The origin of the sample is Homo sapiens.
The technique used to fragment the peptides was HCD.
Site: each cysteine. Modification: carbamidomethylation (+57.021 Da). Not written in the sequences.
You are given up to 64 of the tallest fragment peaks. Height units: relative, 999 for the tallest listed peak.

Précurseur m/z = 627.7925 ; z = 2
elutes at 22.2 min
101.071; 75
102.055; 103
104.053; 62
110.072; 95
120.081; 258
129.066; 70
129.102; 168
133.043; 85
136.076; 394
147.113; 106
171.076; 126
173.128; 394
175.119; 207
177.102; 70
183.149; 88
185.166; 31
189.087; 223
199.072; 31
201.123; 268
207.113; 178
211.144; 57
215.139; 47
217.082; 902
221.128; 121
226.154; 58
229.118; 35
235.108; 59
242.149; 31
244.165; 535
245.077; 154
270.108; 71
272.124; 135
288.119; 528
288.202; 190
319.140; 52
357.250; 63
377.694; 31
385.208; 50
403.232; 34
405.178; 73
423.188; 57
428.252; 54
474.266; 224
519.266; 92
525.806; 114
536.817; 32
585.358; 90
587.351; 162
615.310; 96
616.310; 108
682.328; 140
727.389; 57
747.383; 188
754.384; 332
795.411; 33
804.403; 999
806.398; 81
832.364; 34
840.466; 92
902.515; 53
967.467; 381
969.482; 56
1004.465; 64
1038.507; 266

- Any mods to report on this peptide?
  No, nothing to report.

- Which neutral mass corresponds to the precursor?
  Applying (m/z − 1.00728) × 2 yields 1253.570 Da.

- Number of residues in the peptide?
  A total of 11 residues.

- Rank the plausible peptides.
  TDAYGCLGELR (0.99)

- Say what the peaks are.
  102.055 immonium E | 133.043 immonium C(cam) | 136.076 immonium Y | 175.119 y1 | 189.087 a2 | 199.072 b2-H2O | 207.113 internal-AY-CO | 217.082 b2 | 235.108 internal-AY | 270.108 b3-H2O | 288.119 b3 | 288.202 y2 | 474.266 y4 | 587.351 y5 | 747.383 y6 | 804.403 y7 | 967.467 y8 | 1038.507 y9

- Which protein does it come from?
  Synaptojanin-2 (SYNJ2, O15056), residues 58 to 68.

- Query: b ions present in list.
  b2 and b3.

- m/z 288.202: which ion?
  The peak at m/z 288.202 is assigned to y2, which represents the last 2 residues (LR), charge 1+.

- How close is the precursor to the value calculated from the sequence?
  The deviation from the calculated m/z of 627.7928 is -0.5 ppm.